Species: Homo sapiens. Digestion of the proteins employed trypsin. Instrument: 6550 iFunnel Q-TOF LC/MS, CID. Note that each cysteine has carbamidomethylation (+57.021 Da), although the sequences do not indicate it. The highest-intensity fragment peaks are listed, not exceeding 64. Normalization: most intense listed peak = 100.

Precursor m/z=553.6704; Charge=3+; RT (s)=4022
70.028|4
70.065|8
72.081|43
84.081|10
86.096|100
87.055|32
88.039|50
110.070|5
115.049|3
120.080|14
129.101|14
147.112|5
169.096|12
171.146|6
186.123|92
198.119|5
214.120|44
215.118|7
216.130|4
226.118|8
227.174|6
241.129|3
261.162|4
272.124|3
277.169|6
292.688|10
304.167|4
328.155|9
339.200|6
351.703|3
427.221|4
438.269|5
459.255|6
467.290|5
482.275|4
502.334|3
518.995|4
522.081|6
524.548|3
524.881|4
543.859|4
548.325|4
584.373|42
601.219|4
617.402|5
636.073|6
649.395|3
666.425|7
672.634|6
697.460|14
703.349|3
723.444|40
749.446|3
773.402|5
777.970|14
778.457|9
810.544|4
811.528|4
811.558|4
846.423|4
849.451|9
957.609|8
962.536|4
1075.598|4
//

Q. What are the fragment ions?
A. imm P (70.065), imm V (72.081), imm K-NH3 (84.081), imm L/I (86.096), a1+ (87.055), imm F (120.080), y1-H2O+ (129.101), y1+ (147.112), a2+ (186.123), b2+ (214.120), int PQ (226.118), int II (227.174), y5++ (292.688), b3+ (328.155), int IPQ (339.200), b6++ (351.703), int PQIV (438.269), int KFII (502.334), y5+ (584.373), y11++ (666.425), y6+ (697.460), y12++ (723.444), y7+ (810.544), b7+ (849.451), y8+ (957.609), b8+ (962.536)

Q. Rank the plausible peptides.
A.
1. NVNVFKFIIPQIVK (99%)

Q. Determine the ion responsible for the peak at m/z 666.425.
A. Assignment for m/z 666.425: y11++, i.e. the last 11 residues (VFKFIIPQIVK), charge 2+.